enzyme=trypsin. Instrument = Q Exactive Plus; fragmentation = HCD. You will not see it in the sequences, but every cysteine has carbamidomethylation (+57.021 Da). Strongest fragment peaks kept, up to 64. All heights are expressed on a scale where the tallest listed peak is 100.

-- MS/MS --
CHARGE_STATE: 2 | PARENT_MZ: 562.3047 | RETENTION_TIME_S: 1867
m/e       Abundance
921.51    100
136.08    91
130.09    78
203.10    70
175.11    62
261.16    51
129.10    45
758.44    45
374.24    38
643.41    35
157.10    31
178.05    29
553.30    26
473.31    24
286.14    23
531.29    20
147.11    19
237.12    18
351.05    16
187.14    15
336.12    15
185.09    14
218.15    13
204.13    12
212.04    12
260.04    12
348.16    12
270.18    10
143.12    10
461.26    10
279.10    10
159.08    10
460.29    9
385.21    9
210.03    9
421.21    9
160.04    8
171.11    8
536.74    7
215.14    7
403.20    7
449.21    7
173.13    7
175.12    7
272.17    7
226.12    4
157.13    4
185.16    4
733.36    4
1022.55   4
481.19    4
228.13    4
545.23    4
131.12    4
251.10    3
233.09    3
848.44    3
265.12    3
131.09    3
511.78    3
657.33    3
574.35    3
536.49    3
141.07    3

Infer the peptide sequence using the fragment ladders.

The 2+ precursor ion, m/z 562.3047, has neutral mass 1122.595 Da.

y series, read from the C-terminus, starting from water plus a proton (19.018):
y1 147.11: +128.09 = K
y2 204.13: +57.02 = G
y3 261.16: +57.03 = G
y4 374.24: +113.08 = L/I
y5 473.31: +99.07 = V
y7 643.41: +170.10 = a gap (could be A + V, or G + L/I, in either order)
y8 758.44: +115.03 = D
y9 921.51: +163.07 = Y
y10 1022.55: +101.04 = T
Step from the last y ion to MH+: 101.05 = T

Stepping through the b ions from the N-terminus, beginning from a proton (1.007):
b2 203.10: +202.09 = a gap (could be A + M, or T + T, in either order)
b4 481.19: +278.09 = a gap (could be D + Y, or F + M, or M + M(+15.99), in either order)

Combined: TTYD(170.10 Da)VLGGK. These steps give only the mass of each gap. Mass does not tell L from I, so L stands for either.

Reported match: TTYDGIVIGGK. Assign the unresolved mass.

The gap of 170.10 is GI, calculated 170.106.
Peptide mass: 1122.592 Da (calculated).

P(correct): 99%
Matched peaks: y1+ at 147.11; y2+ at 204.13; y3+ at 261.16; y4+ at 374.24; y5+ at 473.31; y7+ at 643.41; y8+ at 758.44; y9+ at 921.51; y9++ at 461.26; y10+ at 1022.55; y10++ at 511.78; b2+ at 203.10; b4+ at 481.19; y1-H2O+ at 129.10; y1-NH3+ at 130.09; b2-H2O+ at 185.09; b3-H2O+ at 348.16; a2+ at 175.11; p-H2O++ at 553.30; GI-CO internal at 143.12; GI internal at 171.11; IGG internal at 228.13; TY-CO internal at 237.12; YD-CO internal at 251.10; TY internal at 265.12; GIV internal at 270.18; YD internal at 279.10; DGI internal at 286.14; YDG internal at 336.12; DGIV internal at 385.21; YDGI internal at 449.21; immonium Y at 136.08